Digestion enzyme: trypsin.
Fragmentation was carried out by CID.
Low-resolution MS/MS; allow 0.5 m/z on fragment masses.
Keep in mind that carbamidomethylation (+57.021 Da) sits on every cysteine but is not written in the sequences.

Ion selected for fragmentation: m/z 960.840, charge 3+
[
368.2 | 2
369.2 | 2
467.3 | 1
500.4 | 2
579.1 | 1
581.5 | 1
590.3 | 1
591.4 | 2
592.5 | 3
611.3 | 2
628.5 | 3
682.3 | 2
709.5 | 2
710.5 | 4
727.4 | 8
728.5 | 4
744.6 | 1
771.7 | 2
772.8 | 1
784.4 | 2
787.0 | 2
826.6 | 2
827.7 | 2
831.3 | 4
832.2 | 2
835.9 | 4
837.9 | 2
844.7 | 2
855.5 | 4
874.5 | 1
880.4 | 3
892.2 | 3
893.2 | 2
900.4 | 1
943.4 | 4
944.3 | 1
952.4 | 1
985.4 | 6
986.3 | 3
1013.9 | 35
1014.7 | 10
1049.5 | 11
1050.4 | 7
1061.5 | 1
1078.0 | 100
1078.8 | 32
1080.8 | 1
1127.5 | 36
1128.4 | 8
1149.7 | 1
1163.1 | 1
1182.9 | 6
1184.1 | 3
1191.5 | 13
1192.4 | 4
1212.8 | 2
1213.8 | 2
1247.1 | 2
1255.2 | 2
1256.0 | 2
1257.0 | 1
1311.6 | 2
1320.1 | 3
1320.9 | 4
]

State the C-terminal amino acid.
Arginine [R].

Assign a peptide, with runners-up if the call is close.
LEEQQVGAGGEIQLTDAIQKLNEIQR 99%

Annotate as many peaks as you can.
628.5 b(5)
727.4 b(6)
728.5 b(6) M+1
855.5 b(8)
892.2 y(15)²⁺
985.4 y(17)²⁺
1013.9 y(18)²⁺
1049.5 y(19)²⁺
1078.0 y(20)²⁺
1127.5 y(21)²⁺
1191.5 y(22)²⁺
1255.2 y(23)²⁺

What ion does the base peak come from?
m/z 1078.0 represents y(20)²⁺, namely the last 20 residues (GAGGEIQLTDAIQKLNEIQR), charge 2+.

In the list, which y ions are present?
y15, y17, y18, y19, y20, y21, y22 and y23.

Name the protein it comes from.
UTP--glucose-1-phosphate uridylyltransferase (gtaB, Q05852), residues 217 to 242 (shared; other genes: 1).

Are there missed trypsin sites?
After K20; 1 in total.